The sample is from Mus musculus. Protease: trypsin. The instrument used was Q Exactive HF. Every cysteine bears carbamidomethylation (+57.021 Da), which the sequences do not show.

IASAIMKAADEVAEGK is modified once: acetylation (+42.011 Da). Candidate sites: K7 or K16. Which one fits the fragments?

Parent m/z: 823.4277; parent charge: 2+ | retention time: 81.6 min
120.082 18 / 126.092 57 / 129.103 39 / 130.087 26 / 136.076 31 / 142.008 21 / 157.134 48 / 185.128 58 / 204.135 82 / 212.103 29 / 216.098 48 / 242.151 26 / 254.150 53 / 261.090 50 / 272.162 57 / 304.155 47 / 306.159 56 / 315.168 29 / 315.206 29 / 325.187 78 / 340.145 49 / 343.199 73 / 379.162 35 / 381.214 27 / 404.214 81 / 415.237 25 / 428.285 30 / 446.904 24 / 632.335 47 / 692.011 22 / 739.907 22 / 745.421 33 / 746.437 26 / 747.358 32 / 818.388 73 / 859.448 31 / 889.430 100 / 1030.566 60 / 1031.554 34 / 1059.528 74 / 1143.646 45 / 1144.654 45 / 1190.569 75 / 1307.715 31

The modification lies on K7, hence IASAIMK[+42.0106]AADEVAEGK. What is seen for y2 at 204.135, y4 at 404.214 and y9 at 889.430 fits K7 and does not fit K16.

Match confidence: secure, 99%
Explained peaks: 204.135 [y2], 404.214 [y4], 632.335 [y6], 747.358 [y7], 818.388 [y8], 889.430 [y9], 1059.528 [y10], 1190.569 [y11], 185.128 [b2], 272.162 [b3], 343.199 [b4], 129.103 [y1-H2O], 130.087 [y1-NH3], 315.168 [y3-H2O], 254.150 [b3-H2O], 325.187 [b4-H2O], 157.134 [a2], 315.206 [a4], 242.151 [int. K[+42.0106]A], 415.237 [int. IMK[+42.0106]], 126.092 [K(ac)-NH3 immonium]